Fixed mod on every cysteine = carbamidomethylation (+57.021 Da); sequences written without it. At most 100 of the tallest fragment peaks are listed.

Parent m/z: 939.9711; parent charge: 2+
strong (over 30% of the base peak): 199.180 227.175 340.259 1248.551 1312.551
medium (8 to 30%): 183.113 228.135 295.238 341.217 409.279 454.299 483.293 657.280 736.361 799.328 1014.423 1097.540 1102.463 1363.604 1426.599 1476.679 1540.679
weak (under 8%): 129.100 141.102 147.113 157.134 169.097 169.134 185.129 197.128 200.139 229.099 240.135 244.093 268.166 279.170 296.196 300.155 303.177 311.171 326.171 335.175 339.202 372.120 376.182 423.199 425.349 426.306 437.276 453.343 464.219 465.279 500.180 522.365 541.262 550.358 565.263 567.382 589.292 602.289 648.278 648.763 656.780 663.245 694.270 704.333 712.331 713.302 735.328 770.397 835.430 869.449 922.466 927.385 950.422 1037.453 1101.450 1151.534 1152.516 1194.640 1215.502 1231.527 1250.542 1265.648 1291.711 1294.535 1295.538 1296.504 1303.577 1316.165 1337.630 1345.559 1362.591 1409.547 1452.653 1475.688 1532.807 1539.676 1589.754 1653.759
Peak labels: 147.113 = y_1 +K, 335.175 = y_3 +GM, 464.219 = y_4 +E, 565.263 = y_5 +T, 799.328 = y_7 +SM(+15.99), 927.385 = y_8 +Q, 1014.423 = y_9 +S, 1101.450 = y_10 +S, 1215.502 = y_11 +N, 1312.551 = y_12 +P, 656.780 = y_12²⁺, 1426.599 = y_13 +N, 1539.676 = y_14 +L, 227.175 = b_2 +IL, 340.259 = b_3 +I, 453.343 = b_4 +L, 567.382 = b_5 +N, 950.422 = y_9-CH4SO, 1037.453 = y_10-CH4SO, 1248.551 = y_12-CH4SO, 1294.535 = y_12-H2O, 1295.538 = y_12-NH3, 1362.591 = y_13-CH4SO, 1409.547 = y_13-NH3, 550.358 = b_5-NH3, 199.180 = a_2, 425.349 = a_4, 200.139 = int(LN-CO), 228.135 = int(LN), 341.217 = int(ILN), 454.299 = int(LILN), 1102.463 = y_10 M+1
First choice: ILILNPNSSQSM(+15.99)TEGMK - 0.99
Mods: oxidation on M12
Chemical formula: C78H135N21O28S2
Cleavages seen: 13 of 16
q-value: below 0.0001

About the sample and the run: In terms of species, the sample is from Sordaria macrospora. Experimental condition: strain: R19027 (wild type); genotype: wild type; genome: PRJNA391581; material: mycelium; time: 7 days; medium: BMM liquid medium; method: trypsin digestion, pH 8. Proteolysis: trypsin.